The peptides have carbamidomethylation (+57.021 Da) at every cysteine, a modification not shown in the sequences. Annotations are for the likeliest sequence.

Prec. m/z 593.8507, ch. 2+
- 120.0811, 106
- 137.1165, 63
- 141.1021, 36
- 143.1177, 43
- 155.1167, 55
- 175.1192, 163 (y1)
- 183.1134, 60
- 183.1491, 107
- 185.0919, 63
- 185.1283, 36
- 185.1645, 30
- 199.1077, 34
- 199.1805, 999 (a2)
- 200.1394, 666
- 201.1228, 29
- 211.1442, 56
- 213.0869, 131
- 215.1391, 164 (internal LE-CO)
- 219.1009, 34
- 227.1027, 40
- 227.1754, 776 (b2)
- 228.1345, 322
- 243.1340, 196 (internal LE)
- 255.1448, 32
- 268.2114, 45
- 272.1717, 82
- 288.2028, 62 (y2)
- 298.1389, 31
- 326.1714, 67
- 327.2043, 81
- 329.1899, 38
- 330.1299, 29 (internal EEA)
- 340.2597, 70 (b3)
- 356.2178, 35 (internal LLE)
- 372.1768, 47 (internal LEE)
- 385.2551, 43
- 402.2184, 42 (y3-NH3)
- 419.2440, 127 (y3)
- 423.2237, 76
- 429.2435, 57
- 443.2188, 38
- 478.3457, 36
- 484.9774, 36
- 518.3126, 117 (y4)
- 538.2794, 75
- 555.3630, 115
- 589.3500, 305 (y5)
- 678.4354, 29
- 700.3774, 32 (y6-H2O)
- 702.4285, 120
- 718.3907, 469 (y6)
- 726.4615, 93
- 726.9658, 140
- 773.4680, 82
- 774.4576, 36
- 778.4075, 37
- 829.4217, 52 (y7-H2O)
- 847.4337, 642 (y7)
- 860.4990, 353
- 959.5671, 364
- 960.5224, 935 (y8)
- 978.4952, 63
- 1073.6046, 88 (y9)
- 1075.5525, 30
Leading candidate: LLLEEAVMLR, 99%
Calculated mass: 1185.6791 Da
Mass error: +6.5 ppm
Backbone bonds with an ion: 9 of 9
Organism: Homo sapiens

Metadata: The sample was prepared from Homo sapiens. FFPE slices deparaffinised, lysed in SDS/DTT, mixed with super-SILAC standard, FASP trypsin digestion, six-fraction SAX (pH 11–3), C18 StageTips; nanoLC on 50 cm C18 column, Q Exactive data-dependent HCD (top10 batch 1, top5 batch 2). Recorded for this sample: material: formalin-fixed paraffin-embedded tumor tissue; clinical group: diffuse large B-cell lymphoma; mixed: patient tumor and super-SILAC cell line standard; extract: tryptic peptides, strong anion exchange fractionation. Proteins were cut into peptides with trypsin. Fragmentation was done with HCD.